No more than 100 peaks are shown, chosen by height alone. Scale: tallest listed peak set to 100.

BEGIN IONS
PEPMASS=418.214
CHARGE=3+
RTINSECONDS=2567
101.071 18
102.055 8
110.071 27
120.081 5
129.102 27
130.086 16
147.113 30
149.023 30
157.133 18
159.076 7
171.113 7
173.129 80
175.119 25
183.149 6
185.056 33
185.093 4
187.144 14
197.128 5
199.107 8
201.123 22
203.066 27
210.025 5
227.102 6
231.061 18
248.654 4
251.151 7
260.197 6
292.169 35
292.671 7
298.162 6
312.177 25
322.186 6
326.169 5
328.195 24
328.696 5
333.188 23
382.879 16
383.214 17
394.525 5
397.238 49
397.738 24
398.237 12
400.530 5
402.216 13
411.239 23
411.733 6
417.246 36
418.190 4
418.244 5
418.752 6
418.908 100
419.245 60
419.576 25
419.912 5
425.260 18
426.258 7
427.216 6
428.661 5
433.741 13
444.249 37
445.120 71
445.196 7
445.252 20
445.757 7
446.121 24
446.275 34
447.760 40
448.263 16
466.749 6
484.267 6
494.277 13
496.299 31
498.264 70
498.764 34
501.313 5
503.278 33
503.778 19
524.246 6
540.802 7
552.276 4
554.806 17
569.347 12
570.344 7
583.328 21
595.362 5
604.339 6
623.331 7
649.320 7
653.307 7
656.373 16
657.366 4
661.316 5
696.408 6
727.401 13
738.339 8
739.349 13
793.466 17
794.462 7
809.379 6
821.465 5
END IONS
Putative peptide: DDQTPLHISAR
ID confidence: 0.99
Formula: C52H85N17O19
Theoretical neutral mass: 1251.6208 Da
Bond coverage: 8 of 10
Stretches of unproven order: S9-A10
Annotation:
m/z 101.071: imm. Q
m/z 110.071: imm. H
m/z 175.119: y1
m/z 203.066: a2
m/z 231.061: b2
m/z 292.169: y5^2+
m/z 292.671: y5^2+ 13C
m/z 333.188: y3
m/z 397.238: y7^2+
m/z 397.738: y7^2+ 13C
m/z 398.237: y7^2+ 13C2
m/z 446.275: y4
m/z 447.760: y8^2+
m/z 448.263: y8^2+ 13C
m/z 503.278: y9-NH3^2+
m/z 503.778: y9-NH3^2+ 13C
m/z 583.328: y5
m/z 696.408: y6
m/z 793.466: y7
m/z 794.462: y7 13C

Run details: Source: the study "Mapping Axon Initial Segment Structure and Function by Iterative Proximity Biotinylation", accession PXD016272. The sample was sourced from Rattus norvegicus. Conditions of this sample: strain: Sprague-Dawley; material: primary hippocampal neurons; extract: streptavidin pull-down of biotinylated proteins. Proteolysis was carried out with trypsin. The fragments were produced by HCD.